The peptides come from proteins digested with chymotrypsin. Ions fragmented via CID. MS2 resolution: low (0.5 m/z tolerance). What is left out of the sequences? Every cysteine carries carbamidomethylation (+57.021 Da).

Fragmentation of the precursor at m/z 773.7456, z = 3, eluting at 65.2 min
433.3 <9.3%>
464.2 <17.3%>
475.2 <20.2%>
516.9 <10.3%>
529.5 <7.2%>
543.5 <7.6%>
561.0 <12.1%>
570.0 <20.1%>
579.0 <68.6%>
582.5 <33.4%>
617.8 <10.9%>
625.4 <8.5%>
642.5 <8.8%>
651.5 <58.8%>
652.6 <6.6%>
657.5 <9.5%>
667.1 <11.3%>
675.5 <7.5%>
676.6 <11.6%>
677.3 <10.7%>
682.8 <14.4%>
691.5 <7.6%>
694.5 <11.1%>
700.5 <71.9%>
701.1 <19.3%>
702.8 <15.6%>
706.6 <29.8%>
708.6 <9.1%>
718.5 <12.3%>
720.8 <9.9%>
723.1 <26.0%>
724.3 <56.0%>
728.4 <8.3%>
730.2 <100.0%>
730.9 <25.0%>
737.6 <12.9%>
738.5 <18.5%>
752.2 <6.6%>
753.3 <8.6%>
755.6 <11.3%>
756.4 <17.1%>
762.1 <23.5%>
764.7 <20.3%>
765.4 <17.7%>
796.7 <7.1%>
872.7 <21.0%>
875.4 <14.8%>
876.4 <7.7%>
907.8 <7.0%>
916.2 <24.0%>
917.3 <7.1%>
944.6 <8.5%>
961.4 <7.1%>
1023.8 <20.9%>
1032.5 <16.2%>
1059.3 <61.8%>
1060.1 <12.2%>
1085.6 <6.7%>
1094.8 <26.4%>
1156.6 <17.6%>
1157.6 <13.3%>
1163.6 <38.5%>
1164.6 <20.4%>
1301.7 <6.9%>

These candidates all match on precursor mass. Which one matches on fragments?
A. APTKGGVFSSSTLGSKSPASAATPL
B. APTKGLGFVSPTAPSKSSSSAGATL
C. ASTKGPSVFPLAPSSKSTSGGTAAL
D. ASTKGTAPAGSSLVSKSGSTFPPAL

Candidate C, ASTKGPSVFPLAPSSKSTSGGTAAL. Tally of matched b and y ions: 9 for A, 10 for B, 19 for C and 6 for D.

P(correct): 0.99
Peak labels: 543.5: b11(2+) | 570.0: b12-H2O(2+) | 579.0: b12(2+) | 582.5: y13(2+) | 617.8: y14(2+) | 677.3: y8 | 723.1: y16(2+) | 728.4: b8 | 730.2: b24(3+) | 796.7: y17(2+) | 872.7: b18(2+) | 875.4: b9 | 876.4: b9 isotope | 916.2: b19(2+) | 944.6: b20(2+) or a10 | 961.4: y11-H2O | 1023.8: b22(2+) | 1059.3: b23(2+) | 1085.6: b11 | 1094.8: b24(2+) | 1156.6: b12 | 1157.6: b12 isotope | 1163.6: y13 | 1164.6: y13 isotope